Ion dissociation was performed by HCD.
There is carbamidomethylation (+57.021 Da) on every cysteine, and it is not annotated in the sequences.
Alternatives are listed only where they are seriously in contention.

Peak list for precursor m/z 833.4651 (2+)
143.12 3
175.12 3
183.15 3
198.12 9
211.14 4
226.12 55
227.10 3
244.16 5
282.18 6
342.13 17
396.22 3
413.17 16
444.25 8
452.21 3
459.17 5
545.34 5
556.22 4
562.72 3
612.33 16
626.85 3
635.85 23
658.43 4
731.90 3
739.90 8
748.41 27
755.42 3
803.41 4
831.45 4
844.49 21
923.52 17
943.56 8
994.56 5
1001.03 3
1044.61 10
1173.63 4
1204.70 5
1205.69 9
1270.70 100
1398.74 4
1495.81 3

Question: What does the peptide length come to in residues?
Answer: Peptide length = 16 residues.

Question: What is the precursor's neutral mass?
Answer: A neutral mass of 1664.916 Da follows from (m/z − 1.00728) × 2.

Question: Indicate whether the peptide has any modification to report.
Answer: Yes, the following: deamidation on Q10.

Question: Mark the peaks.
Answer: y1 (175.12), y5 (545.34), y6 (658.43), y8 (844.49), y9 (943.56), y10 (1044.61), y11 (1173.63), y12 (1270.70), y12^2 (635.85), y13 (1398.74), y14 (1495.81), y14^2 (748.41), b4 (396.22), y12-H2O^2 (626.85), y14-NH3^2 (739.90), a2 (143.12), int LP-CO (183.15), int PQ-CO (198.12), int LP (211.14), int PQ (226.12), int PE (227.10), int PQPE (452.21)

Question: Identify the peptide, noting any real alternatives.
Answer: GLPQPETVGQ(+0.98)LGTVLR, probability 99%

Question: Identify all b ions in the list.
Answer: b4.

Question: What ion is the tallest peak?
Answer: Identity of m/z 1270.70: y12 - the last 12 residues (PETVGQLGTVLR), charge 1+.